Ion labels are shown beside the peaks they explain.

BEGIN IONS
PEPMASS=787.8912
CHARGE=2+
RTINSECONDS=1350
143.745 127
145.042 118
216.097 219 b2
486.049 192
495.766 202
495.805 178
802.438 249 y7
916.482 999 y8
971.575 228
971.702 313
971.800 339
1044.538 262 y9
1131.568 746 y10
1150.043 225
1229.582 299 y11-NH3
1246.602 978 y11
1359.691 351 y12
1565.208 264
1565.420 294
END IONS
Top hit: SQIDSQNATNDILR
Chance of being right: 90%
Theoretical neutral mass: 1573.7696 Da | Intensity explained: 62% | Cleavages seen: 6 of 13 | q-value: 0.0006 | Protein: Protein phosphatase 2A regulatory subunit (SS50377_14596, V6LMS8) | Species: Spironucleus salmonicida | Precursor neutral mass: 1573.768 Da | Order not fixed by the main ion series: S1-Q2, A8-R14

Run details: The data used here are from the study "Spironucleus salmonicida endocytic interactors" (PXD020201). organism=Spironucleus salmonicida. Sample details: extract: native anti-HA co-immunoprecipitation eluate. Digested with trypsin. Acquired on Orbitrap Fusion Lumos.